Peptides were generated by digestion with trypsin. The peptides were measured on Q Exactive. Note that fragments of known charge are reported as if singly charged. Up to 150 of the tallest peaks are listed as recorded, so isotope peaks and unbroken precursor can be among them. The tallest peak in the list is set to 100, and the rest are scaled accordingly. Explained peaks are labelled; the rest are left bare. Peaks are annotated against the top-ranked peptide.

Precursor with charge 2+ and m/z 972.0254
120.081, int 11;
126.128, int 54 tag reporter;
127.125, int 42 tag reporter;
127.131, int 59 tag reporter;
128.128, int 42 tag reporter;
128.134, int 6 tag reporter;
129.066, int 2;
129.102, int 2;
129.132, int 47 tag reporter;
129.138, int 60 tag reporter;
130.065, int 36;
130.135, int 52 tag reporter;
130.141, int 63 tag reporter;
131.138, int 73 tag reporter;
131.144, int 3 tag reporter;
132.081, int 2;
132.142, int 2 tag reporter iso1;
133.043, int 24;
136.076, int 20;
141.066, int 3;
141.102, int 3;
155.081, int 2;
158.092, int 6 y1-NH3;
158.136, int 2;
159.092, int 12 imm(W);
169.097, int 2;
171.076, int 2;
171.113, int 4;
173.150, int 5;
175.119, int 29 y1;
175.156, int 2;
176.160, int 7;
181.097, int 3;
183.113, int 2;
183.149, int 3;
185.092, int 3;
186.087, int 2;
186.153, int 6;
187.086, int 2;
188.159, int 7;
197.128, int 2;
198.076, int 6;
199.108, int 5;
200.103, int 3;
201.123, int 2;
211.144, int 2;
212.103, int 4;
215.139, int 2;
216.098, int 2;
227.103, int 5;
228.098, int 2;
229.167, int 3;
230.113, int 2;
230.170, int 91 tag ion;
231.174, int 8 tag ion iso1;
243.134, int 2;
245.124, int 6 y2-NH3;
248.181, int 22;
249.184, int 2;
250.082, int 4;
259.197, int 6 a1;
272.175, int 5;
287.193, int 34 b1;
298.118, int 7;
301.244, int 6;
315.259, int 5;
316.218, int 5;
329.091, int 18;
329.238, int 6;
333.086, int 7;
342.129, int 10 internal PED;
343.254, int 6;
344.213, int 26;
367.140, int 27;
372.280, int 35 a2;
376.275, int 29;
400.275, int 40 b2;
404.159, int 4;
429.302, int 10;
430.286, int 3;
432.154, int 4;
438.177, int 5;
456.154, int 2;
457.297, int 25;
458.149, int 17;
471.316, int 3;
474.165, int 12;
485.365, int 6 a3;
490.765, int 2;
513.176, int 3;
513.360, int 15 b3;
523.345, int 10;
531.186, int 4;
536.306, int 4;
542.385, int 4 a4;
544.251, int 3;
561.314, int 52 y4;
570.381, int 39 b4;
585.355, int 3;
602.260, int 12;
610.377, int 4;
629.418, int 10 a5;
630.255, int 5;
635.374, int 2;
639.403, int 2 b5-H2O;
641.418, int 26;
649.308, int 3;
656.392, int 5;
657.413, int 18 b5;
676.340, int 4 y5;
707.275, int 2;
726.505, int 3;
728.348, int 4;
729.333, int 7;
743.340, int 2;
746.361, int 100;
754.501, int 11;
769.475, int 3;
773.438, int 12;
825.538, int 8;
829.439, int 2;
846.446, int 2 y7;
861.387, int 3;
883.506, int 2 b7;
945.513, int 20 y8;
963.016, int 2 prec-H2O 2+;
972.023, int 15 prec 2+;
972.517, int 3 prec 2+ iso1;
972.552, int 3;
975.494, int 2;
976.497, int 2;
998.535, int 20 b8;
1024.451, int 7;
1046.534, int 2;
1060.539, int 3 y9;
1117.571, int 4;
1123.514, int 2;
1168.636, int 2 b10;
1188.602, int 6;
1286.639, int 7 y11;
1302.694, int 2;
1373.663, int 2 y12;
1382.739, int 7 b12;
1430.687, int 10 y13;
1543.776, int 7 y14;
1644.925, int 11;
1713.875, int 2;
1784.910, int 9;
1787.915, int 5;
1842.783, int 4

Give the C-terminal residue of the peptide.
Arginine [R].

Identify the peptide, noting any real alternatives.
1. (tmt)-GIIGSPEDVAVDWISR 99%